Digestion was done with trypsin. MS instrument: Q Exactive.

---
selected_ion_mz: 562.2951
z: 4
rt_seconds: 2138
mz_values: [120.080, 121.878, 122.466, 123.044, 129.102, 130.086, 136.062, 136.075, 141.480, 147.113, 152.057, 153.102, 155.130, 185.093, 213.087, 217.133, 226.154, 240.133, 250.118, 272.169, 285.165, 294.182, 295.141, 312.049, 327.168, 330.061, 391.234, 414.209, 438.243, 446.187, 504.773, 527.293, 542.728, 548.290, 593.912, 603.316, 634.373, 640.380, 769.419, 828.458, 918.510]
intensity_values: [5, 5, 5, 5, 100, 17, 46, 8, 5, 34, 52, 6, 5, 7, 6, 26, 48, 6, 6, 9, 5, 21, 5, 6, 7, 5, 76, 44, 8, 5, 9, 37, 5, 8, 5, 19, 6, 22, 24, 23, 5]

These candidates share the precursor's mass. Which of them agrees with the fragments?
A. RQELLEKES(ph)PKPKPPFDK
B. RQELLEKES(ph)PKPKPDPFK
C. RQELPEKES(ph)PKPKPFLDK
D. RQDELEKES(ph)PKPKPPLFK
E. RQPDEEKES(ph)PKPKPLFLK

Answer: B

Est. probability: 99%
Fragment annotation: {"120.080": "imm(F)", "129.102": "y1-H2O", "130.086": "y1-NH3", "147.113": "y1", "185.093": "int PD-CO", "213.087": "int PD", "226.154": "int PK", "285.165": "b2", "294.182": "y2", "391.234": "y3", "414.209": "b3", "504.773": "b8-H2O(2+)", "527.293": "b4", "548.290": "b9-H3PO4(2+)", "603.316": "y5", "640.380": "b5", "769.419": "b6", "828.458": "y7"}